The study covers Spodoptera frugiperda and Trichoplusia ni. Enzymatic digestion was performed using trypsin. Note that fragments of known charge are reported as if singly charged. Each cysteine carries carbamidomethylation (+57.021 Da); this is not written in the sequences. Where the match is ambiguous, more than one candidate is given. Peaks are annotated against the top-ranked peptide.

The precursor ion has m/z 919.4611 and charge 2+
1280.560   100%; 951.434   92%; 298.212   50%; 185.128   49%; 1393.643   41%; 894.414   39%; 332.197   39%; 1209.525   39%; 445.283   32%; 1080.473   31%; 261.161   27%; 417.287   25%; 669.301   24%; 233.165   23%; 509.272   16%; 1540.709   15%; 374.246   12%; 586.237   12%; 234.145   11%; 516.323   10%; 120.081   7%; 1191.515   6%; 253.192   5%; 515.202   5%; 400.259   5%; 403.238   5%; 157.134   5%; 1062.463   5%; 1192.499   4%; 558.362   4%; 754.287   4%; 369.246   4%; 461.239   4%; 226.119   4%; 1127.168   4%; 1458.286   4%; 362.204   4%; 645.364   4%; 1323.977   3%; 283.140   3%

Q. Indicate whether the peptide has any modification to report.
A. No modification to report.

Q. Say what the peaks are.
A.
234.145: y2
362.204: y3
509.272: y4
669.301: y5
894.414: y7
951.434: y8
1080.473: y9
1209.525: y10
1280.560: y11
1393.643: y12
1540.709: y13
185.128: b2
298.212: b3
445.283: b4
558.362: b5
1062.463: y9-H2O
1191.515: y10-H2O
1192.499: y10-NH3
157.134: a2
417.287: a4
226.119: int. PQ
233.165: int. LF-CO
261.161: int. LF
283.140: int. GPQ
332.197: int. ALF
374.246: int. LFI
461.239: int. FIAE
120.081: immonium F

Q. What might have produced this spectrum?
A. IALFIAEEGPQCFQSK
Confidence in the match: 0.99

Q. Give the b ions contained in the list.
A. b2, b3, b4 and b5.

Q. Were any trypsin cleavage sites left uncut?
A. No, none.

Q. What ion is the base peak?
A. You are looking at y11 at m/z 1280.560, which corresponds to the last 11 residues (AEEGPQCFQSK), charge 1+.